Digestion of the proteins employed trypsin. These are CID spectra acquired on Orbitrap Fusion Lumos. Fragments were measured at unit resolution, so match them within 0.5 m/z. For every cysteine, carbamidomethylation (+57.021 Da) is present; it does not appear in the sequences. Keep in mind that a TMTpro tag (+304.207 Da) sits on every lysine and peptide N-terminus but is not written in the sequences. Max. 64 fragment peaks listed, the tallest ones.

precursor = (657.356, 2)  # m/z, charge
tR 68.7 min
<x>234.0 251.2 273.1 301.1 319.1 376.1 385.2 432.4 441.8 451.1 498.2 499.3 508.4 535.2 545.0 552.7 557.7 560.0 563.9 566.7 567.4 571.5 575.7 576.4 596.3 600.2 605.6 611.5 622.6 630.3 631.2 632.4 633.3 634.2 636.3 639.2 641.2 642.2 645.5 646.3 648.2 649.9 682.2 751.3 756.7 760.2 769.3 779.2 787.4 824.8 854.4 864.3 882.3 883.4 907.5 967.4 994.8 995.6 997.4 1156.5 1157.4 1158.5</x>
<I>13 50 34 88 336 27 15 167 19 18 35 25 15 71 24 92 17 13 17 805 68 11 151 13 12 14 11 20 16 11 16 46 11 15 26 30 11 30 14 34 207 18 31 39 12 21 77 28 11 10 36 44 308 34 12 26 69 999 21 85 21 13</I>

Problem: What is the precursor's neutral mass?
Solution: The m/z less the proton mass (1.00728), all multiplied by 2, is 1312.697 Da.

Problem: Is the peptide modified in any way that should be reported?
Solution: No, none.

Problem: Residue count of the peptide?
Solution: Residues: 8.

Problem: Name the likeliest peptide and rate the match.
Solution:
* TEFSIIHY (99%)

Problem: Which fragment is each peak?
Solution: {"995.6": "b6", "566.7": "b7^2", "319.1": "y2", "882.3": "b5", "648.2": "precursor-H2O^2", "432.4": "y3", "301.1": "y2-H2O", "769.3": "b4", "535.2": "b2", "632.4": "y5", "864.3": "b5-H2O", "751.3": "b4-H2O", "854.4": "a5", "273.1": "y4^2", "883.4": "b5 M+1", "682.2": "b3", "779.2": "y6", "633.3": "y5 M+1"}

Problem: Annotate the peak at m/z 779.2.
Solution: Peak m/z 779.2 -> y6: the last 6 residues (FSIIHY), charge 1+.

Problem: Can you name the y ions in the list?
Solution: y2, y3, y4, y5 and y6.

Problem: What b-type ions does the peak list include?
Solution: b2, b3, b4, b5, b6 and b7.

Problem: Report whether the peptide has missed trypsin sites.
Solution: Zero missed sites.